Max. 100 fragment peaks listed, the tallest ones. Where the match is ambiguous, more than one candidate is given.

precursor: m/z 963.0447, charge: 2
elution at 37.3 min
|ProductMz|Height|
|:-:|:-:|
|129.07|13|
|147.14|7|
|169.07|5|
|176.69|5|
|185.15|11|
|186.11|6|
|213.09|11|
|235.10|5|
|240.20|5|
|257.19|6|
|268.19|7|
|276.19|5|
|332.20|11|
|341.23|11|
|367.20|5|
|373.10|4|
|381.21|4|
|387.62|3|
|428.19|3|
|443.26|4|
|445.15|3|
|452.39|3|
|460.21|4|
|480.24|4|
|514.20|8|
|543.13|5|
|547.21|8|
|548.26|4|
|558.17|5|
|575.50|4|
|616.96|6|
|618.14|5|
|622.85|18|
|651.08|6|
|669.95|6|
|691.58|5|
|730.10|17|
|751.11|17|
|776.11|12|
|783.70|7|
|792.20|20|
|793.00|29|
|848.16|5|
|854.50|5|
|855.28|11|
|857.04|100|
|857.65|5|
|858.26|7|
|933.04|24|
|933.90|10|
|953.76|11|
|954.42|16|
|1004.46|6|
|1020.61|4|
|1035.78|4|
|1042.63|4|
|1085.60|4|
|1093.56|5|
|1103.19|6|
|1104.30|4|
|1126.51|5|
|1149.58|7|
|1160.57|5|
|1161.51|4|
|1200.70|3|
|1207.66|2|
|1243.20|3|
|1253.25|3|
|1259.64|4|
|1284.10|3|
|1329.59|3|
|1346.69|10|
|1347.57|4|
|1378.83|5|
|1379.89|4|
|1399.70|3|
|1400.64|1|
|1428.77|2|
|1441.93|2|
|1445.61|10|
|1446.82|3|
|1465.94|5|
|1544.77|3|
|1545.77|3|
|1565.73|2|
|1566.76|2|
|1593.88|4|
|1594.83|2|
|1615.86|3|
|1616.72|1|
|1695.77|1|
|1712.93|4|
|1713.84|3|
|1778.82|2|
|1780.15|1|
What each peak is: 147.14 y1 +K | 332.20 y3 +GQ | 460.21 y4 +Q | 547.21 y5 +S | 776.11 y8 +GTA | 1004.46 y10 +VE | 1160.57 y11 +R | 1259.64 y12 +V | 1346.69 y13 +S | 1445.61 y14 +V | 1544.77 y15 +V | 1615.86 y16 +A | 1712.93 y17 +P | 857.04 y17^2+ | 213.09 b2 +VL | 381.21 b4 +PA | 480.24 b5 +V | 1020.61 b10 | 1149.58 b11 +E | 1378.83 b14 +GTA | 1465.94 b15 +S | 1593.88 b16 +Q | 1778.82 b18 +GQ | 129.07 y1-H2O | 257.19 y2-H2O | 443.26 y4-NH3 | 1329.59 y13-NH3 | 1428.77 y14-NH3 | 1695.77 y17-NH3 | 185.15 a2 | 953.76 parent-H2O^2+ | 548.26 y5 iso1 | 1161.51 y11 iso1 | 1347.57 y13 iso1 | 1379.89 b14 iso1 | 1545.77 y15 iso1 | 1594.83 b16 iso1 | 1616.72 y16 iso1 | 1713.84 y17 iso1
Call: VLPAVVSVRVEGTASQGQK
Conf.: 99%
Molecular formula: C83H145N25O27; Monoisotopic mass: 1924.0742 Da; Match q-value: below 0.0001; Neutral mass: 1924.075 Da; Order not shown by the fragments: V1-L2, G12-A14, G17-Q18

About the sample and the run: Digestion protease: trypsin. Fragmentation was carried out by HCD, with Orbitrap Fusion as the instrument. Fragment masses are of low resolution, good to about 0.5 m/z.